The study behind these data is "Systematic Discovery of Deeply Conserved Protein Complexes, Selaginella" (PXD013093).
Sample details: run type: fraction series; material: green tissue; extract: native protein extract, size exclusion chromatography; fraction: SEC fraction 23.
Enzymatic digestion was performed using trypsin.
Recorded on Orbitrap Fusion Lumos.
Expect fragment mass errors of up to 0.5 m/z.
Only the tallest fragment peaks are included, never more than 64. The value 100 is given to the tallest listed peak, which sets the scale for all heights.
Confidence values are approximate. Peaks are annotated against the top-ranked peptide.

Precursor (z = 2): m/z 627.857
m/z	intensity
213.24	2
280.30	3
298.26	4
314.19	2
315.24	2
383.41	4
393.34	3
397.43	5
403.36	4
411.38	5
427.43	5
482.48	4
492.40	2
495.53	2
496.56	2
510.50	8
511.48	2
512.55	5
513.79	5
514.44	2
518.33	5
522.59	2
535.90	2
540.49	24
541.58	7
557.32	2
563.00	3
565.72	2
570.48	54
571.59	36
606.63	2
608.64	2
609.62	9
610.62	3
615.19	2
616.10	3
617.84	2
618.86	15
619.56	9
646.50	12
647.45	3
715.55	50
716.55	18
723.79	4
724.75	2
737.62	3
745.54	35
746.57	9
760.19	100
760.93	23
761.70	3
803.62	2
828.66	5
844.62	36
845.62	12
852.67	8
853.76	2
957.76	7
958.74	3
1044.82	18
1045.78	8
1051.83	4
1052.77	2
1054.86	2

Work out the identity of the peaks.
y4 (403.36); y5 (518.33); y6 (646.50); y7 (745.54); y8 (844.62); y9 (957.76); y10 (1044.82); b3 (298.26); b4 (411.38); b5 (510.50); b6 (609.62); b7 (737.62); b8 (852.67); b10 (1051.83); b3-H2O (280.30); b4-H2O (393.34); b5-H2O (492.40); a4 (383.41); a5 (482.48); precursor-H2O++ (618.86); b5 13C (511.48); b6 13C (610.62); y6 13C (647.45); y7 13C (746.57); y8 13C (845.62); b8 13C (853.76); y9 13C (958.74); y10 13C (1045.78); b10 13C (1052.77)

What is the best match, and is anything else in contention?
LPSIVVQDAQGK (prob. 99%)

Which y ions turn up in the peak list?
y4, y5, y6, y7, y8, y9 and y10.

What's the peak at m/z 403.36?
At m/z 403.36 the ion is y4, which denotes the last 4 residues (AQGK), charge 1+.

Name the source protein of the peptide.
Protein disulfide-isomerase (SELMODRAFT_142613, D8R0G0), residues 317 to 328.